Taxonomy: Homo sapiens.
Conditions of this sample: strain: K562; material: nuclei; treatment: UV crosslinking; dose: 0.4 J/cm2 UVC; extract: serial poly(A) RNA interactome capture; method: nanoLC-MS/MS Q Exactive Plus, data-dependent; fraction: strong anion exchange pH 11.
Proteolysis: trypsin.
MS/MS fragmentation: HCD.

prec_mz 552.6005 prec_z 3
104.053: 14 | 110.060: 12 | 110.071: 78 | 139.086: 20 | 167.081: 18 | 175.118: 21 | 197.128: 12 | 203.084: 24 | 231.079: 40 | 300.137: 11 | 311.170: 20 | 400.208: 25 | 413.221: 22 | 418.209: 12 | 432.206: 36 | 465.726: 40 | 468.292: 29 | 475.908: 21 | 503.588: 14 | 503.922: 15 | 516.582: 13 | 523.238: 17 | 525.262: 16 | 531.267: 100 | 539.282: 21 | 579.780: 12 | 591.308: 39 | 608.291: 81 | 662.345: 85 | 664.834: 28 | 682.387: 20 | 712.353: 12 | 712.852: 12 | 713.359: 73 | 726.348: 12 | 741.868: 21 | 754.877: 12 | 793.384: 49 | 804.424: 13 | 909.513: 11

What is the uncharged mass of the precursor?
Computed: 1654.780 Da. Method: (m/z − 1.00728) × 3.

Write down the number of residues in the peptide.
The peptide is 15 residues long.

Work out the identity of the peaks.
175.118 is y1 +R; 591.308 is y5; 662.345 is y6 +A; 793.384 is y7 +M; 465.726 is y8^2 +H; 523.238 is y9^2 +D; 579.780 is y10^2 +L; 608.291 is y11^2 +G; 664.834 is y12^2 +L; 713.359 is y13^2 +P; 475.908 is y13^3; 741.868 is y14^2 +G; 231.079 is b2 +[Acetyl]-MG; 726.348 is b7; 432.206 is b8^2 +H; 203.084 is a2; 300.137 is a3; 104.053 is imm. M; 110.071 is imm. H

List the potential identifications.
- [Acetyl]-MGPLGLDHMASSIER (99%)